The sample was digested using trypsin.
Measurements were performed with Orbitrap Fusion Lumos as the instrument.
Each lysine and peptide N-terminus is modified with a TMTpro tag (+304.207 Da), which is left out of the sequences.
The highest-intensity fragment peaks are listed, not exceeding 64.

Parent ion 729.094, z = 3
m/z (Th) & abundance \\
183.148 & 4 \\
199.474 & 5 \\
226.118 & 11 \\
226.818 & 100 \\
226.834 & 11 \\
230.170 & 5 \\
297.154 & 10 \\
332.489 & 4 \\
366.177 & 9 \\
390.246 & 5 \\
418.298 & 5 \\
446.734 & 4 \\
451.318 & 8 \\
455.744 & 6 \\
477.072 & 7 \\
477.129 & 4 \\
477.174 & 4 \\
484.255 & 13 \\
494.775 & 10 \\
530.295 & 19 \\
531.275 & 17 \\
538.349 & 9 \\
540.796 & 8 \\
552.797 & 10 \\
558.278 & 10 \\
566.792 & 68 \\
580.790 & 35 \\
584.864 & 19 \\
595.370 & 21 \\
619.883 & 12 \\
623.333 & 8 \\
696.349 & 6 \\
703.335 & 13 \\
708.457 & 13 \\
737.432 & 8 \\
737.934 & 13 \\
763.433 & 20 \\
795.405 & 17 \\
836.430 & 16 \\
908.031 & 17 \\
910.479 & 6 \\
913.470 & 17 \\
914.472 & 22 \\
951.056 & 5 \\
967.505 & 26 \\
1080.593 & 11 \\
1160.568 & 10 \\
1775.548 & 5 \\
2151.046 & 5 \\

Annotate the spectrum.
451.318: y1 +K
538.349: y2 +S
595.370: y3 +G
708.457: y4 +L
696.349: b3 +EDF
910.479: b5 +TI
967.505: b6 +G
1080.593: b7 +I
531.275: b2-H2O

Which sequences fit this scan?
EDFTIGILGAGVLGSK [99%]

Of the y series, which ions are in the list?
y1, y2, y3 and y4.

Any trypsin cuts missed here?
It has none.